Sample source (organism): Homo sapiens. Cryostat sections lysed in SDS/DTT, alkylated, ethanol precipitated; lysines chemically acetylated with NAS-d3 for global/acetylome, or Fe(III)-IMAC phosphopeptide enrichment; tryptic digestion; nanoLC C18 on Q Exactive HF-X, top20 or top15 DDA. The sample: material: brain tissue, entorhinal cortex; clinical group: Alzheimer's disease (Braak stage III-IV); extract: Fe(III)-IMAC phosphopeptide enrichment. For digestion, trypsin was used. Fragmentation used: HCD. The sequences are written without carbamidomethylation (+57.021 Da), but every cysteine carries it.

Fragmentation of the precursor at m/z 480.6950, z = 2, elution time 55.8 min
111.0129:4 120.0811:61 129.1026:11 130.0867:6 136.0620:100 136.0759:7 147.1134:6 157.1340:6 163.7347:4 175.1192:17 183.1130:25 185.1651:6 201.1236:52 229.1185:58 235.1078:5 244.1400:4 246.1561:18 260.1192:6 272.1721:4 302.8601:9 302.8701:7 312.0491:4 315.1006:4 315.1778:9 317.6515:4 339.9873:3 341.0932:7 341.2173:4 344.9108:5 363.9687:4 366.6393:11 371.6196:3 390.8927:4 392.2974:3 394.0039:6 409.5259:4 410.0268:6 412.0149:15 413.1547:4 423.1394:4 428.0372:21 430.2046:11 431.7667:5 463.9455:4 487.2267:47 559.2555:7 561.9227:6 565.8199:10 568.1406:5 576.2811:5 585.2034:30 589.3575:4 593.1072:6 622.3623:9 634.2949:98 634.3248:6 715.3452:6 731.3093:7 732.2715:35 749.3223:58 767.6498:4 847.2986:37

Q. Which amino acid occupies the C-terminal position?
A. R, that is, arginine.

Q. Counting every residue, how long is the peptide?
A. Length: 8 residues.

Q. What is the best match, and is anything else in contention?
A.
#1 IDFGDS(+79.97)AR, 99%

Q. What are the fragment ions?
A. imm. F 120.0811, y1 175.1192, a2 201.1236, b2 229.1185, y2 246.1561, y3-H3PO4 315.1778, y6-H3PO4²⁺ 317.6515, y6²⁺ 366.6393, y3 413.1547, y4-H3PO4 430.2046, y5-H3PO4 487.2267, y5 585.2034, y6-H3PO4 634.2949, y6 732.2715, y7-H3PO4 749.3223, y7 847.2986

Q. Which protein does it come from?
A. Guanine nucleotide-binding protein G(i) subunit alpha-1 (GNAI1, P63096), residues 93 to 100.

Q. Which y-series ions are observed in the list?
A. y1, y2, y3, y5, y6 and y7.

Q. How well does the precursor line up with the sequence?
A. Error in ppm: +0.5 (calculated m/z 480.6948).

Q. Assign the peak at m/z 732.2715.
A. Ion y6 is the peak at m/z 732.2715: the last 6 residues (FGDSAR), charge 1+.